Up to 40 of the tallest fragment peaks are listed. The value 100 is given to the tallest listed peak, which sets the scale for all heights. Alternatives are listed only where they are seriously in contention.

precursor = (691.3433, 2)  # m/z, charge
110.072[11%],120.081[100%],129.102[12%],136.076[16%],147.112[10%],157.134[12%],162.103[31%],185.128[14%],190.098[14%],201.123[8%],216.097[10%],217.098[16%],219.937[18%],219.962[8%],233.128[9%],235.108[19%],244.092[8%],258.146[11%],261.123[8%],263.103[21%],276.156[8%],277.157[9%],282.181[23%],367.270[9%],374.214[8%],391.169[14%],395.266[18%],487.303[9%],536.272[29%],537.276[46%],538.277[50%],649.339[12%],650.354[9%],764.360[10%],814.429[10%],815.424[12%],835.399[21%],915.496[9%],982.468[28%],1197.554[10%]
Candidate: LASQFADEMLTR
Probability: 0.90
Could also be: n/a
PTMs: none | Calculated mass: 1380.6708 Da | Bonds covered: 5 of 11 | Stretches of unproven order: L1-A2, S3-Q4, E8-R12
Peaks accounted for: imm F 120.081, a2 157.134, b2 185.128, y5 649.339, y6 764.360, y7 835.399, y8 982.468, y10 1197.554

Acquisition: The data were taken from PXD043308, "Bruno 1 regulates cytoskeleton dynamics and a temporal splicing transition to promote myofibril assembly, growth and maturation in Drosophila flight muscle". The sample was prepared from Drosophila melanogaster. Recorded for this sample: material: flight muscle. Enzyme used for proteolysis: trypsin. The spectra come from Q Exactive HF, and fragmentation was by HCD.